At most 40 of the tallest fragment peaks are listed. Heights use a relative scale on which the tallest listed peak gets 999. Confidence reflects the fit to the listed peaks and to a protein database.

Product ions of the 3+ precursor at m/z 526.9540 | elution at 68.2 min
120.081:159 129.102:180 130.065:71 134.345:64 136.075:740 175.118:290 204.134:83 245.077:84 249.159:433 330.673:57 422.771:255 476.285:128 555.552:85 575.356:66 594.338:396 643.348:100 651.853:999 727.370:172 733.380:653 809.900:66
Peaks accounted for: [(651.853, "y11++"), (136.075, "immonium Y"), (733.380, "y12++"), (249.159, "a2"), (594.338, "y10++"), (175.118, "y1"), (422.771, "y7++"), (476.285, "y4"), (643.348, "y11-NH3++"), (245.077, "internal DE"), (575.356, "y5")]
Call: LYDEVDRLVSTLR
Posterior probability: 0.99
PTMs: none
Calculated mass: 1577.8413 Da
Error: -0.7 ppm
Intensity explained: 82%
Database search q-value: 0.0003
Protein: proline--tRNA ligase (ASPBRDRAFT_187593, A0A1L9U5D7)
Location: 402-414
Protein's organism: Aspergillus brasiliensis
Observed mass: 1577.840 Da

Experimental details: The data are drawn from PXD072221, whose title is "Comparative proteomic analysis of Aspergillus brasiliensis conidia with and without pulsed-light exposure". Organism of origin: Aspergillus brasiliensis CBS 101740. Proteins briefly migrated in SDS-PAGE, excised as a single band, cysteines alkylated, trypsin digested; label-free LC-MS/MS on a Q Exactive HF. The sample: strain: CBS 101740; material: conidia; treatment: untreated control; dose: 0 J/cm2. Digestion protease: trypsin. Instrument for these spectra: Q Exactive HF.